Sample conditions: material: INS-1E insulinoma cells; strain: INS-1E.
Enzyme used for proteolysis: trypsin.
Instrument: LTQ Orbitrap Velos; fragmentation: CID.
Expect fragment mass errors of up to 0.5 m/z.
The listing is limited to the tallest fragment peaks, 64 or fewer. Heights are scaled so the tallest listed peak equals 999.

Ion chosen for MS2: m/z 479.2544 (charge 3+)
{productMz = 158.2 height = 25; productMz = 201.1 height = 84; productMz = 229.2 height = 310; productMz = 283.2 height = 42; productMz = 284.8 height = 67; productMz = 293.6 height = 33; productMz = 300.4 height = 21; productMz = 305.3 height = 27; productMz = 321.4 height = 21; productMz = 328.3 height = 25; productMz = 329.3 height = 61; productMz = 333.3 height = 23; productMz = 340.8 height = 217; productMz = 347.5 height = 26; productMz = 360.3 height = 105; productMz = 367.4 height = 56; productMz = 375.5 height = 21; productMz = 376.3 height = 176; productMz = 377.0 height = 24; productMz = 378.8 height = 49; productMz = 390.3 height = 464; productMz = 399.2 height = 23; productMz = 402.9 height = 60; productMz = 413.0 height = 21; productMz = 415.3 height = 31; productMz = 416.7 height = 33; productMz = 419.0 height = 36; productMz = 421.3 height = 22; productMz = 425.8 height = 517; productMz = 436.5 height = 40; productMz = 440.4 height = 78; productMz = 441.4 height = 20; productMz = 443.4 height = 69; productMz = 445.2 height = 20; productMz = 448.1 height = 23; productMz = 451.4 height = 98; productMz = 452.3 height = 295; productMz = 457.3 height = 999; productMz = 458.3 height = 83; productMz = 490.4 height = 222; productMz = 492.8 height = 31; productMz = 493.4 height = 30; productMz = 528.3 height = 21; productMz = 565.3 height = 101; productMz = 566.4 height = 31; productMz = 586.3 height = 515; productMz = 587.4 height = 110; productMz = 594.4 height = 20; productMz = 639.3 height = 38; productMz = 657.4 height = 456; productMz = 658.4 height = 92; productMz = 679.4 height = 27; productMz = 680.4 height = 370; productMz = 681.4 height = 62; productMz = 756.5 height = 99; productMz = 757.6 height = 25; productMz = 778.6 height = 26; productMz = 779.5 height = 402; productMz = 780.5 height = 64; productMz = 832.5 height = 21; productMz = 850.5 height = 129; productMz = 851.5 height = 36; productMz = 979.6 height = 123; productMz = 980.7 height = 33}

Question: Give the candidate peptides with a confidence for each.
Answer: (itraq8)-M(ox)IDVAEPGQR 0.99

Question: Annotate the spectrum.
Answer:
y4: 457.3
b5 2+: 425.8
y5: 586.3
b4 2+: 390.3
y6: 657.4
b4: 779.5
b3: 680.4
y4 2+: 229.2
b1: 452.3
b6 2+: 490.4
b3 2+: 340.8
b5: 850.5
b6: 979.6
y5 isotope: 587.4
y3: 360.3
b2: 565.3
y7: 756.5
y6 isotope: 658.4
y4 isotope: 458.3
b4 isotope: 780.5
b3 isotope: 681.4
y6 2+: 329.3
y7 2+: 378.8
y8 2+: 436.5
b5 isotope: 851.5
y5 2+: 293.6
b6 isotope: 980.7
y9 2+: 492.8
b2 isotope: 566.4
y7 isotope: 757.6
y1-NH3: 158.2
b5-H2O: 832.5

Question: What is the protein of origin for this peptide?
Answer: Pumilio homolog 1 (Pum1, A6ISP6, Rattus norvegicus), residues 1131 to 1140.